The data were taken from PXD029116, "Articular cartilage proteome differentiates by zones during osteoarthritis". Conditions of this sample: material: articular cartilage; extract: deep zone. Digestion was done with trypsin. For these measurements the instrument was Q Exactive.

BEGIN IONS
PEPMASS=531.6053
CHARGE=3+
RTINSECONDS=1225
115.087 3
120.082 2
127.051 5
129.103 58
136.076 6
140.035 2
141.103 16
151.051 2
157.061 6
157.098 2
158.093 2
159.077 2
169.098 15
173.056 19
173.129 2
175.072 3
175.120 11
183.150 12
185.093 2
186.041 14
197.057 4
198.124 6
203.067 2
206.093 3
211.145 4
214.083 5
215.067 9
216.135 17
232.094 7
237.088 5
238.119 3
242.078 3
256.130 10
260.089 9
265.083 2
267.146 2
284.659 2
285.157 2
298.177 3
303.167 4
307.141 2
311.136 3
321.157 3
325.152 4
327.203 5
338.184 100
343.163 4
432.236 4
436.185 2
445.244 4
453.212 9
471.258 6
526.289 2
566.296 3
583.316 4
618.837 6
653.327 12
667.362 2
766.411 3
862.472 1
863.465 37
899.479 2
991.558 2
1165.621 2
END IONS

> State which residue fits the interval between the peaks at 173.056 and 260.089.
Gap of 87.033 observed, consistent with residue mass 87.032 for serine (S).

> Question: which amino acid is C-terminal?
R (arginine).

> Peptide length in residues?
It contains 15 residues.

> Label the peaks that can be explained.
175.120 [y1]; 338.184 [y2]; 453.212 [y3]; 566.296 [y4]; 653.327 [y5]; 766.411 [y6]; 863.465 [y7]; 432.236 [y7++]; 991.558 [y8]; 1165.621 [y10]; 583.316 [y10++]; 618.837 [y11++]; 667.362 [y12++]; 445.244 [y12+++]; 173.056 [b2]; 260.089 [b3]; 158.093 [y1-NH3]; 321.157 [y2-NH3]; 436.185 [y3-NH3]; 242.078 [b3-H2O]; 232.094 [a3]; 141.103 [PA-CO internal]; 157.061 [SS-H2O internal]; 157.098 [SP-CO internal]; 159.077 [AS internal]; 169.098 [PA internal]; 175.072 [SS internal]; 183.150 [PI-CO internal]; 185.093 [SP internal]; 198.124 [SK-H2O internal]; 203.067 [DS internal]; 211.145 [PI internal]; 216.135 [SK internal]; 238.119 [SPA-H2O internal]; 256.130 [SPA internal]; 285.157 [SSK-H2O internal]; 298.177 [PIS internal]; 303.167 [SSK internal]; 343.163 [SPAS internal]; 471.258 [PASSK internal]; 526.289 [PISIN(deam) internal]; 136.076 [immonium Y]

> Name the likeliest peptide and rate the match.
GDSPASSKPISIN(deam)YR
Posterior probability: 0.99